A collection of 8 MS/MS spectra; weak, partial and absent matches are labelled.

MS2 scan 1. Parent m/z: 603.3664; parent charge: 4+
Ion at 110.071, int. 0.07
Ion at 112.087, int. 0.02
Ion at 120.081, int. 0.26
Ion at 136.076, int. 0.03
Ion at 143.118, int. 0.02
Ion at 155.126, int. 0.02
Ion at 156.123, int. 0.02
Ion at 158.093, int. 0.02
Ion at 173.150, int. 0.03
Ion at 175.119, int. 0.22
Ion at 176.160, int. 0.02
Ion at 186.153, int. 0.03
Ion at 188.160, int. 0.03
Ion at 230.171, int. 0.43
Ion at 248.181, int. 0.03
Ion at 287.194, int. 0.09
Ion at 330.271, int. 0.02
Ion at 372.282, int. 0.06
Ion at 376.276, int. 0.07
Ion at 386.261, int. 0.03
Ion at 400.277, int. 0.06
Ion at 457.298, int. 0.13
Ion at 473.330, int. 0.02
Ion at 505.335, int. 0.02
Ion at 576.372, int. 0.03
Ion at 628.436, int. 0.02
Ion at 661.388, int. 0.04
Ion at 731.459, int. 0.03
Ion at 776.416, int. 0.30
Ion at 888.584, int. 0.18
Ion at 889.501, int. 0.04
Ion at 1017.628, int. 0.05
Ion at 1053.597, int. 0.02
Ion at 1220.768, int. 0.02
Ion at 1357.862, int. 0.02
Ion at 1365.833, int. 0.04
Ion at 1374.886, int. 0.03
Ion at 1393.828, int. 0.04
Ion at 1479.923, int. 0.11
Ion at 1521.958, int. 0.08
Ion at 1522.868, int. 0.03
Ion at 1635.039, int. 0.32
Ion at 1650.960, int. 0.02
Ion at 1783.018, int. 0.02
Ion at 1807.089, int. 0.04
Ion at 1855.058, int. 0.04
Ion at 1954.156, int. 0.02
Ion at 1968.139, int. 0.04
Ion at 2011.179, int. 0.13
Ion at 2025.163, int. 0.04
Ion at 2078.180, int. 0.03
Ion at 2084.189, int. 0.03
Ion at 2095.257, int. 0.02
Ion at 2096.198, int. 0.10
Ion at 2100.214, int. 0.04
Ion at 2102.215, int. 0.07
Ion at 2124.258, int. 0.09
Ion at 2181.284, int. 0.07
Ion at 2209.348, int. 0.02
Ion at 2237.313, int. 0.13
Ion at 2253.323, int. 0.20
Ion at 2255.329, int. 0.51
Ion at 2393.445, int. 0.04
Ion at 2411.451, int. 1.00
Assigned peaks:
mz,ion
230.171,tag ion
1635.039,y10
776.416,b6
120.081,imm. F
175.119,y1
888.584,y6
457.298,b3
2011.179,y14
2124.258,y15
287.194,b1
1521.958,y9
400.277,b2
372.282,a2
1017.628,y7
1365.833,a9
1393.828,b9
1807.089,y12
661.388,b5
889.501,b7
1374.886,y8
1522.868,b10
158.093,y1-NH3
1954.156,y13
1357.862,y8-NH3
628.436,y3-NH3
112.087,imm. R-NH3
Possible identities: {"[TMT6plex]-GIGFGDIFK[TMT6plex]EGSVK[TMT6plex]LR": "very high, 99%"}

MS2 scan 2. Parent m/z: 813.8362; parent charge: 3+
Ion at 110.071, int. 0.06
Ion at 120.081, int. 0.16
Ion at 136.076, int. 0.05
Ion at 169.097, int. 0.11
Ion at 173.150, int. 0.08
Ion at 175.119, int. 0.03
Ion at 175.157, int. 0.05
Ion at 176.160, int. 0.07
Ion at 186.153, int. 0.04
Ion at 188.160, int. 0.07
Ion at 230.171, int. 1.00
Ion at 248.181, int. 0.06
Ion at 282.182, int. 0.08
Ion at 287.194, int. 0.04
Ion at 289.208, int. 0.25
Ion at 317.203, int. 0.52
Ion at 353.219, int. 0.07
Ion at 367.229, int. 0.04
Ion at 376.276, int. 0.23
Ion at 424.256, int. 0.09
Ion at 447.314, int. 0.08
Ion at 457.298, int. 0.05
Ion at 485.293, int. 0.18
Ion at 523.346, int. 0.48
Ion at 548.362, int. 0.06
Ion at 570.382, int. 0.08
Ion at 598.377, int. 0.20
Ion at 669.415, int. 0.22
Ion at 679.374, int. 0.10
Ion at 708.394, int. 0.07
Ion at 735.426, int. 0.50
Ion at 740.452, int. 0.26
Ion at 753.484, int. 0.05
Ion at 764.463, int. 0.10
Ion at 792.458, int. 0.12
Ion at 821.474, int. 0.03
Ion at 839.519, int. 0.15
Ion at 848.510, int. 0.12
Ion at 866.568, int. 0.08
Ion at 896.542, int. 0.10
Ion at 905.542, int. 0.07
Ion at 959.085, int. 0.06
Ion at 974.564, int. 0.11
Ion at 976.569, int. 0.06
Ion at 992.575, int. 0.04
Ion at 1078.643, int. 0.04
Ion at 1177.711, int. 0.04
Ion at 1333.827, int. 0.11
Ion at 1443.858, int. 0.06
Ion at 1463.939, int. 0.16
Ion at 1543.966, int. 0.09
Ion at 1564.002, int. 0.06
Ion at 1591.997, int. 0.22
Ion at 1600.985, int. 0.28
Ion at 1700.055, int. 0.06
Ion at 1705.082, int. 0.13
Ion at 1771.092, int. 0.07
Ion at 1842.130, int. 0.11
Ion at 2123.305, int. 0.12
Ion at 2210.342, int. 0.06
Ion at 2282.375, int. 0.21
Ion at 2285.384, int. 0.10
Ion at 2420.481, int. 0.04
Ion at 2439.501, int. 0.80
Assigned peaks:
mz,ion
230.171,tag ion
2439.501,parent
317.203,b1
735.426,y4
523.346,y2
1600.985,y10
740.452,b6
289.208,a1
376.276,y1
669.415,b5
1591.997,b12
598.377,b4
485.293,b3
1463.939,b11
120.081,imm. F
839.519,b7
1705.082,b13
2123.305,y16
848.510,y5
169.097,int. PA
1333.827,y7
1842.130,y13
896.542,b8
424.256,int. PAIAA
1543.966,y9
282.182,int. PAI
570.382,a4
1771.092,y12
353.219,int. PAIA
1700.055,y11
959.085,b15²⁺
976.569,y6
1564.002,a12
457.298,a3
Possible identities: {"[TMT6plex]-SPAIAAVGPIK[TMT6plex]QLPDFK[TMT6plex]": "very high, 99%"}

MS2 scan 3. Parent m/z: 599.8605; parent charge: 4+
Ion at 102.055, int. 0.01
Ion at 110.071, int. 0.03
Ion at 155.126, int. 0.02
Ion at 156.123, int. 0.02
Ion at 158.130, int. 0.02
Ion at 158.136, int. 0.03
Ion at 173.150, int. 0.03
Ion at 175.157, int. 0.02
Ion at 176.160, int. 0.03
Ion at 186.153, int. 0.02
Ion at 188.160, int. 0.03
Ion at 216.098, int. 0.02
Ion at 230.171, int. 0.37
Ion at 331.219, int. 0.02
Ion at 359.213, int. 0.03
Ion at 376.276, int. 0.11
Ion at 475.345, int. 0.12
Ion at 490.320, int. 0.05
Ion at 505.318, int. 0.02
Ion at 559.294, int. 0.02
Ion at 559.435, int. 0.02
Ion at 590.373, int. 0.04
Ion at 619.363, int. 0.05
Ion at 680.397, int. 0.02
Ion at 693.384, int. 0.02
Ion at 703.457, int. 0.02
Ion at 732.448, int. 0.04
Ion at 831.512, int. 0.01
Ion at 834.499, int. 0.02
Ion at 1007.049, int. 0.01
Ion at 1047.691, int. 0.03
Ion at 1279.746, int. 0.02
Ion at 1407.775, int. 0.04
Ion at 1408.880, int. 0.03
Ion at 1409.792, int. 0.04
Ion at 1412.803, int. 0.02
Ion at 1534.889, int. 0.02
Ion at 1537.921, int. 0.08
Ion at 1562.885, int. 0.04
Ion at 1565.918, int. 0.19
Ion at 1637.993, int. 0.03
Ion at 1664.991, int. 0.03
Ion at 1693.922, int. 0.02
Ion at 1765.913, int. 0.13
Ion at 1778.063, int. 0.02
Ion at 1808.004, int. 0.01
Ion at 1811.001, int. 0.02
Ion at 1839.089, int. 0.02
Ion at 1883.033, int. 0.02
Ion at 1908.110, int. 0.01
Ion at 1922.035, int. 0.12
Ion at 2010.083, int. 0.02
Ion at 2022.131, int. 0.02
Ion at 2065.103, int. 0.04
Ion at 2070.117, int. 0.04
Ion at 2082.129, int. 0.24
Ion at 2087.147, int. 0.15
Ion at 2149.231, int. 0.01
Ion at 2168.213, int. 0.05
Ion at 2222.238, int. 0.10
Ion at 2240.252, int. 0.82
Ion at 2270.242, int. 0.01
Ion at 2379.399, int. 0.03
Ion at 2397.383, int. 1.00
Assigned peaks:
mz,ion
230.171,tag ion
1565.918,b7
376.276,y1
1537.921,a7
619.363,y3
490.320,y2
732.448,y4
1664.991,b8
1778.063,b9
559.435,a1
831.512,y5
102.055,imm. E
Possible identities: {"[TMT6plex]-K[TMT6plex]AEEK[TMT6plex]YEVLENK[TMT6plex]": "high, 90%"}

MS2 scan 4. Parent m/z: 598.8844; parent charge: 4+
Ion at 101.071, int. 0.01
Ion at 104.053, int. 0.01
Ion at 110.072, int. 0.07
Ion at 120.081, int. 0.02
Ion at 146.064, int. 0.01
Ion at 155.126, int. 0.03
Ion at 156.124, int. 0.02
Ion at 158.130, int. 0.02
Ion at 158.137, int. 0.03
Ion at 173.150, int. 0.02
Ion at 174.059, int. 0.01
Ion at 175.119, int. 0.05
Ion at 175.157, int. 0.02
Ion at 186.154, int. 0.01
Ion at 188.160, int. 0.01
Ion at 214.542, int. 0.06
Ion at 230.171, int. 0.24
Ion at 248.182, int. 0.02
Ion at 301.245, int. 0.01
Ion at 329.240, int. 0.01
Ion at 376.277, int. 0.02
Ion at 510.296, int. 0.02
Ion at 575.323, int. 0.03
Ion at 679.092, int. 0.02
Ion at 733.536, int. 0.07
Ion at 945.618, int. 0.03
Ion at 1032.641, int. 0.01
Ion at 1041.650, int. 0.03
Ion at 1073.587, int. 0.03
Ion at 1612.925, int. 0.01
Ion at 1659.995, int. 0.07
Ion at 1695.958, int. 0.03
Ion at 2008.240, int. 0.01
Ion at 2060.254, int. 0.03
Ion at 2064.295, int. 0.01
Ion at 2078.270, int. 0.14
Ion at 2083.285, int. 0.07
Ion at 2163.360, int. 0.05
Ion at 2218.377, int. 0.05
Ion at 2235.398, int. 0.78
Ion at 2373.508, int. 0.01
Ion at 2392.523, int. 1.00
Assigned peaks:
mz,ion
2392.523,parent
230.171,tag ion
1659.995,b9
733.536,y2
945.618,y4
376.277,y1
301.245,a1
2064.295,y10
329.240,b1
1032.641,y10²⁺
Possible identities: {"[TMT6plex]-VK[TMT6plex]ESSTK[TMT6plex]PDK[TMT6plex]K[TMT6plex]": "high, 90%"}

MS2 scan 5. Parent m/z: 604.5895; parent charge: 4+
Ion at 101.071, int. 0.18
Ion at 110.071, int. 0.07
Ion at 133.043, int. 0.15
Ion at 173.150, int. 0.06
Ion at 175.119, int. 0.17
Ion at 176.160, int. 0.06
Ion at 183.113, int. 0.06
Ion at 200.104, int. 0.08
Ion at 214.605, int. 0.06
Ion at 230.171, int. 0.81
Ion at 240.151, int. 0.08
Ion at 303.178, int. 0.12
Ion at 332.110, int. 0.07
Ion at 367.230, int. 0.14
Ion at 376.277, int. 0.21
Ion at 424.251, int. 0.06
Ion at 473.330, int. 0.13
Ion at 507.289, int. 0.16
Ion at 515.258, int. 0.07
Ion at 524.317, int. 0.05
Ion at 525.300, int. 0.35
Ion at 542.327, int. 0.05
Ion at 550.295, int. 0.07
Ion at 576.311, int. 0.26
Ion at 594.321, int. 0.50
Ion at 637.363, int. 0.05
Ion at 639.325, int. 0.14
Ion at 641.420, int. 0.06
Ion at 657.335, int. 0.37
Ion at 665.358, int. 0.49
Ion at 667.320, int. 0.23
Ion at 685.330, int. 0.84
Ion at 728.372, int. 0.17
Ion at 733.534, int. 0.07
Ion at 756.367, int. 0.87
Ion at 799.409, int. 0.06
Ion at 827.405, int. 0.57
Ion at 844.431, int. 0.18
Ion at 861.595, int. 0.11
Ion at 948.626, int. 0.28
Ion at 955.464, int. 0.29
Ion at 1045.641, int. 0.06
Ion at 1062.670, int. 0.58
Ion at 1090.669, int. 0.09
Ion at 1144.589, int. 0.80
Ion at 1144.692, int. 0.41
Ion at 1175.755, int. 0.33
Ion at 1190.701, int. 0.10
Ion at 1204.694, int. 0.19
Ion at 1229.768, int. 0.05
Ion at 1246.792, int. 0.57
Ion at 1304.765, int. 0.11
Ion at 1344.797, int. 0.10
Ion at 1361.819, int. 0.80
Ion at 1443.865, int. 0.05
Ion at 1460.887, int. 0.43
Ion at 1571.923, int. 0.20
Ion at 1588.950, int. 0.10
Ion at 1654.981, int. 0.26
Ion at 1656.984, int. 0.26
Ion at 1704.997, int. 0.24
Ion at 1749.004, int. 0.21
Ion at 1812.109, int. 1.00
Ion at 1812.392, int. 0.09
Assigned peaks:
mz,ion
756.367,b5
685.330,b4
230.171,tag ion
1361.819,y8
1062.670,y5
1246.792,y7
827.405,b6
1460.887,y9
657.335,a4
525.300,b3
1175.755,y6
955.464,b7
948.626,y4
667.320,b4-H2O
376.277,y1
1571.923,y10-NH3
101.071,imm. Q
728.372,a5
507.289,b3-H2O
133.043,imm. C(cam)
367.230,b1
861.595,y3
1588.950,y10
1344.797,y8-NH3
200.104,int. AQ
733.534,y2
110.071,imm. H
799.409,a6
1045.641,y5-NH3
424.251,b2
1229.768,y7-NH3
1443.865,y9-NH3
Possible identities: {"[TMT6plex]-HGTC[Carbamidomethyl]AAQVDALNSQK[TMT6plex]K[TMT6plex]": "very high, 99%"}

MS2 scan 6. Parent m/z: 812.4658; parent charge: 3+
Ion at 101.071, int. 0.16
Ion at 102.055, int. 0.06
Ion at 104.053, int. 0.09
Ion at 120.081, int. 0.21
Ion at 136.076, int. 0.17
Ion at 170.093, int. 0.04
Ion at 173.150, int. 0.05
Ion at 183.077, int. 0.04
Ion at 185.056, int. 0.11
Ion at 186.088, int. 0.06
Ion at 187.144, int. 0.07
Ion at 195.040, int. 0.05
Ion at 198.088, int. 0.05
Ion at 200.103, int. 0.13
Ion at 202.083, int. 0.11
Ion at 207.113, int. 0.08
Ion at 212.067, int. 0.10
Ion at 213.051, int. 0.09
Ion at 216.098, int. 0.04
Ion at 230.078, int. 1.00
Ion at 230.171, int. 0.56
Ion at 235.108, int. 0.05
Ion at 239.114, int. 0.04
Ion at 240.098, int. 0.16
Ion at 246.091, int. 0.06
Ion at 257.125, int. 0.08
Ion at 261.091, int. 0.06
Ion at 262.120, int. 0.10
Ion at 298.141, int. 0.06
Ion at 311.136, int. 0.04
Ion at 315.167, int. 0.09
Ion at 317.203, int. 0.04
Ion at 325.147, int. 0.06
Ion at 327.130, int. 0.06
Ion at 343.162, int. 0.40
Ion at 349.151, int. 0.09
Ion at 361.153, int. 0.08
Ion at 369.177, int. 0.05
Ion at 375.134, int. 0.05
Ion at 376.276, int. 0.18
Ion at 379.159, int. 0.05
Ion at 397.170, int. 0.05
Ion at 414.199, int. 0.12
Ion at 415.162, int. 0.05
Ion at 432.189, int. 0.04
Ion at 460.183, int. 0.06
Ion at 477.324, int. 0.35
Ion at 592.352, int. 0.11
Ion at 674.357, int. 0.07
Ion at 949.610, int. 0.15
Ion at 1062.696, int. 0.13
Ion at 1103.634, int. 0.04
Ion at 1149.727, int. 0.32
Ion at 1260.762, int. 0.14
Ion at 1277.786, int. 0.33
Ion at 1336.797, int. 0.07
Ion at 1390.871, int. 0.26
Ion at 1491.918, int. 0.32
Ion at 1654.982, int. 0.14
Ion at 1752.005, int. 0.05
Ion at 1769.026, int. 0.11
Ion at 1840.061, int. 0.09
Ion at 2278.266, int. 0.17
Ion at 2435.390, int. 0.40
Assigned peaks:
mz,ion
230.171,tag ion
2435.390,parent
376.276,y1
101.071,imm. Q
674.357,b4
102.055,imm. E
317.203,b1
Possible identities: {"[TMT6plex]-SLEDLLSEK[TMT6plex]QESLEK[TMT6plex]": "low, 60%"}

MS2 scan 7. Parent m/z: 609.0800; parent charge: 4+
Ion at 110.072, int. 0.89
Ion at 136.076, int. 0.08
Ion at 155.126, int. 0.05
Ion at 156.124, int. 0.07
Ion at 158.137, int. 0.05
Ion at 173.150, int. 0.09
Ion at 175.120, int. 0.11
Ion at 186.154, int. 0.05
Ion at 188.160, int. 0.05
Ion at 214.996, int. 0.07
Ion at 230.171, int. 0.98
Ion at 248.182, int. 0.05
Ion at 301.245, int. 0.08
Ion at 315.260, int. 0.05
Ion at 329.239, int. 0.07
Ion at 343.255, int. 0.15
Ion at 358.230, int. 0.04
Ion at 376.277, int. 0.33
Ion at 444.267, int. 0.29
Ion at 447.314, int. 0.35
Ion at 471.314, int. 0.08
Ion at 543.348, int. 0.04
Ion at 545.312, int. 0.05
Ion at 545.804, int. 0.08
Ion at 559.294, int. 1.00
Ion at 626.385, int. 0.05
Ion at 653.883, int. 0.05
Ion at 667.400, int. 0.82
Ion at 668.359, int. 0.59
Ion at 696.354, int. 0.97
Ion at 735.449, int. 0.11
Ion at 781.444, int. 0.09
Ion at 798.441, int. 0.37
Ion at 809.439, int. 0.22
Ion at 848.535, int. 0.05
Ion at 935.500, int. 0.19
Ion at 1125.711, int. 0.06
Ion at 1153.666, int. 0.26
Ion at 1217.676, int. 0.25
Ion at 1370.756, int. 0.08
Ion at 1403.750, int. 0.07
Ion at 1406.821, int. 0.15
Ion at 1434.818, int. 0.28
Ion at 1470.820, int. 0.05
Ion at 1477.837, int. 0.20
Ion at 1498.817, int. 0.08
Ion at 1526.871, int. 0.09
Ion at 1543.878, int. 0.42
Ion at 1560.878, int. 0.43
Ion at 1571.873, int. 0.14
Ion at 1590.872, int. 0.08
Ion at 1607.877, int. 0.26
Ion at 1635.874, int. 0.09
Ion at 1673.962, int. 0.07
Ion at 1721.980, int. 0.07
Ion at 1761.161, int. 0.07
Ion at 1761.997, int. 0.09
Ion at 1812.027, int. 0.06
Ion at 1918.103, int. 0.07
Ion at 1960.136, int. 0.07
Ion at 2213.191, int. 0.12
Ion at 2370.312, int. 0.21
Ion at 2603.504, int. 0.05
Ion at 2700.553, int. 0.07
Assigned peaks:
mz,ion
559.294,b3
230.171,tag ion
696.354,b4
110.072,imm. H
667.400,y4
668.359,a4
1560.878,y10-CH4SO
798.441,y5
447.314,y2
376.277,y1
444.267,b2
1434.818,b9-CH4SO
1607.877,a10
809.439,b5
1477.837,y9
935.500,y6
1571.873,b10-CH4SO
1635.874,b10
781.444,a5
136.076,imm. Y
301.245,a1
1498.817,b9
1370.756,b8
1673.962,y11-CH4SO
329.239,b1
1470.820,a9
543.348,int. GK[TMT6plex]Q
Possible identities: {"[TMT6plex]-VDDHLM[Oxidation]GK[TMT6plex]QHMGYAK[TMT6plex]": "very high, 99%"}

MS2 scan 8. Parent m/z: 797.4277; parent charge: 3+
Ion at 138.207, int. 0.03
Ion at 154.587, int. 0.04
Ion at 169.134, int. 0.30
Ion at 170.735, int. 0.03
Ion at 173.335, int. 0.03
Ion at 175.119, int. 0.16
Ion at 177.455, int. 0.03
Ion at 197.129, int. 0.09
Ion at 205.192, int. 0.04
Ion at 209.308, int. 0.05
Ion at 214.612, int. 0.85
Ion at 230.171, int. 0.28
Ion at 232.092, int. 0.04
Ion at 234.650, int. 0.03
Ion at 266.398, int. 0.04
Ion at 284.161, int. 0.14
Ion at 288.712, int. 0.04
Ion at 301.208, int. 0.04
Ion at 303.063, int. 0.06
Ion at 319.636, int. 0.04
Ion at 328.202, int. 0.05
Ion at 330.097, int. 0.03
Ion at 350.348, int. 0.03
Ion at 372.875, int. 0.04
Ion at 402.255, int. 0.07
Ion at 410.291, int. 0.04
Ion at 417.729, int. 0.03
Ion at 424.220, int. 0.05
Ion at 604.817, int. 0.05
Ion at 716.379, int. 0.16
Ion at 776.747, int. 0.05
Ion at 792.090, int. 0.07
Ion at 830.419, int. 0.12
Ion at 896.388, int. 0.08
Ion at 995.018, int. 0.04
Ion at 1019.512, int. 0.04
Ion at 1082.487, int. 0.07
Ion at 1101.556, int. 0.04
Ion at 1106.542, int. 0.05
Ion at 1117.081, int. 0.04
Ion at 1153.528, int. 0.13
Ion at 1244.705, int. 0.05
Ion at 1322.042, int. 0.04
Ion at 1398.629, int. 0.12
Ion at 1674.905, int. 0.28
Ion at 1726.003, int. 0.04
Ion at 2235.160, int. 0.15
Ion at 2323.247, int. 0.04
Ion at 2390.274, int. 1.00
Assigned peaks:
mz,ion
2390.274,parent
1674.905,y14
230.171,tag ion
716.379,b5
175.119,y1
830.419,b6
402.255,b2
1106.542,y11
424.220,y8²⁺
328.202,y3-NH3
301.208,b1
995.018,y17²⁺
1019.512,y10
Possible identities: {"[TMT6plex]-ATAQDNPK[TMT6plex]SATEQSGTGIR": "high, 90%"}

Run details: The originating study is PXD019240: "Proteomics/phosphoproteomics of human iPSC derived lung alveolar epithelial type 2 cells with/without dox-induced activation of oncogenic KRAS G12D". The material is from Homo sapiens. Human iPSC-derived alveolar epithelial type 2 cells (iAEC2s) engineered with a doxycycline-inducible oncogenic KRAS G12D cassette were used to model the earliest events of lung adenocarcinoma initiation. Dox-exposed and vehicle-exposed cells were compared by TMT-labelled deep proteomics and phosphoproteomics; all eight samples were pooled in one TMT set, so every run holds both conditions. Digest: trypsin. Source instrument: Q Exactive HF-X. Charge deconvolution was applied to those fragments whose charge was readable.